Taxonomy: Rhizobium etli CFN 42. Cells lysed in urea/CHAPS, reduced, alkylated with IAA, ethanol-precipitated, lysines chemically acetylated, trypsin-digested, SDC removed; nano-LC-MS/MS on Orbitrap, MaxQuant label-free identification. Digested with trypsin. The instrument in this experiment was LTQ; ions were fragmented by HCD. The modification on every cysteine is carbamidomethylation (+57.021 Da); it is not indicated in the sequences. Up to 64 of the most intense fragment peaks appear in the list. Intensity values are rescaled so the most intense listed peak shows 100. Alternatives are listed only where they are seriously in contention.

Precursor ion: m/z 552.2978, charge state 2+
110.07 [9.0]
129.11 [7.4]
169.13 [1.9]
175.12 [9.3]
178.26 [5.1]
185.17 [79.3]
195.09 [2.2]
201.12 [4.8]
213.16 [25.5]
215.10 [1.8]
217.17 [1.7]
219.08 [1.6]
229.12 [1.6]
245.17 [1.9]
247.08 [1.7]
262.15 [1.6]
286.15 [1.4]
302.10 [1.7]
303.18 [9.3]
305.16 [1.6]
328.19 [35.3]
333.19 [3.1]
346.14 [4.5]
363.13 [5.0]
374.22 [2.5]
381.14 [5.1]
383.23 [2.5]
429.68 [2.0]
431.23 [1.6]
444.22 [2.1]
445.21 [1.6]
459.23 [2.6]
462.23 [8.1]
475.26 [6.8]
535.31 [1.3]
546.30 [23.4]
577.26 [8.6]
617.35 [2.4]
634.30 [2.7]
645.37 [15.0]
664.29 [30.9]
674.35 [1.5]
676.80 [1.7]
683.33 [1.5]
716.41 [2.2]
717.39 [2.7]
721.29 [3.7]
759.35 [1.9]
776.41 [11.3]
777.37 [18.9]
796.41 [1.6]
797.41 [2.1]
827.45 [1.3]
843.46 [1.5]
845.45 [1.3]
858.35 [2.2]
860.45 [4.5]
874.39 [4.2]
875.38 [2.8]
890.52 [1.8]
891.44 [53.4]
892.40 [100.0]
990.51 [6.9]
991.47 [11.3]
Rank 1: IVDMVATAQR (0.99)
PTMs: none
Chemical formula: C46H82N14O15S
Calculated mass: 1102.5805 Da
Bonds covered: 9 of 9
Protein's organism: Rhizobium etli
Peak labels: 175.12 is y1 | 185.17 is a2 | 213.16 is b2 | 215.10 is int. VD | 219.08 is int. DM-CO | 247.08 is int. DM | 286.15 is y2-NH3 | 303.18 is y2 | 328.19 is b3 | 346.14 is int. VDM | 374.22 is y3 | 431.23 is a4 | 445.21 is int. VDMV | 459.23 is b4 | 475.26 is y4 | 546.30 is y5 | 645.37 is y6 | 776.41 is y7 | 891.44 is y8 | 990.51 is y9
Looks chimeric with: LVDLSDEASR (2+, m/z 552.78): 262.15 is y2 | 333.19 is y3 | 462.23 is y4 | 577.26 is y5 | 664.29 is y6 | 777.37 is y7 | 892.40 is y8 | 991.47 is y9